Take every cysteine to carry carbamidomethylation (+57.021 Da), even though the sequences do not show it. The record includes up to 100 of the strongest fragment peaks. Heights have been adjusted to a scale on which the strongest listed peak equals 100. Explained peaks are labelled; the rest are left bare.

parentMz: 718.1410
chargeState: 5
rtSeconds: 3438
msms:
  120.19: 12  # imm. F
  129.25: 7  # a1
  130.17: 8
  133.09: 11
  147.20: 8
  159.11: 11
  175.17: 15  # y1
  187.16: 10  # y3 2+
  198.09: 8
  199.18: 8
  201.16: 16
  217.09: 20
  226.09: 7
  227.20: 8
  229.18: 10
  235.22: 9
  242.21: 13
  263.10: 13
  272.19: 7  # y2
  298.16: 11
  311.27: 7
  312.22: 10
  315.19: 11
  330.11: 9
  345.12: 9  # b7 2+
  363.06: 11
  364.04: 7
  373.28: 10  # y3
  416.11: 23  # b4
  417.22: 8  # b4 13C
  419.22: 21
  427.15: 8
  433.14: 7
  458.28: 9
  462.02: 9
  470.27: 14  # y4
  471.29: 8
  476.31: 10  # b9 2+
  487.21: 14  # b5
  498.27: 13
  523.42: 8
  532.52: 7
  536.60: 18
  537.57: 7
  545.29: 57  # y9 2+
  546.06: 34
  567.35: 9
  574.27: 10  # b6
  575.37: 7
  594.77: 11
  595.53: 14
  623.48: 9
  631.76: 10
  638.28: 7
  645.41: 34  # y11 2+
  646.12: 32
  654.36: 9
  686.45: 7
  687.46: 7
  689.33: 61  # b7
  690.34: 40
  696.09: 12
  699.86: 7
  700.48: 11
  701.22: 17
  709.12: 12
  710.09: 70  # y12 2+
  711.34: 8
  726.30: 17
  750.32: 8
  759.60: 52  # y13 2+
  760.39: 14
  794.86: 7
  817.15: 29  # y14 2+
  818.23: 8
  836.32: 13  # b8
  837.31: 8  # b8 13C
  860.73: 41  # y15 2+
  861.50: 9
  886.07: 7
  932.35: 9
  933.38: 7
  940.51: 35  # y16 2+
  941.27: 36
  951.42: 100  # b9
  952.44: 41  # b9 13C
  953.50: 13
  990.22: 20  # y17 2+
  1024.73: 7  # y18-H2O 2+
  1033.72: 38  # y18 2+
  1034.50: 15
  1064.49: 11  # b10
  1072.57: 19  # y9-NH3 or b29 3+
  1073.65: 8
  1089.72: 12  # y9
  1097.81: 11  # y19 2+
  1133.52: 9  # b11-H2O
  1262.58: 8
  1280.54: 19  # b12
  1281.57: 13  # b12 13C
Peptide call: RGSDASDFDISEIQSVCSDVETVPQTHRPTPR
ID confidence: secure
Formula: C148H236N46O56S | Calculated mass: 3585.6754 Da | Error: -1.9 ppm | Matched intensity: 53% | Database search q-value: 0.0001 | Taxon: Homo sapiens | Precursor neutral mass: 3585.669 Da | Stretches of unproven order: R1-D4, S11-E12, T22-V23, P24-R28

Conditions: Taxonomy: Homo sapiens. The sample: run type: fraction series; strain: HCCLM3; material: cultured cells; health: hepatocellular carcinoma; medium: DMEM with 10% fetal bovine serum; extract: whole-cell lysate tryptic peptides, high-pH reversed-phase fractionated; fraction: 3. Proteins were digested with trypsin. Instrument used: Q Exactive HF. Fragmentation used: HCD. Fragments were measured at unit resolution, so match them within 0.5 m/z.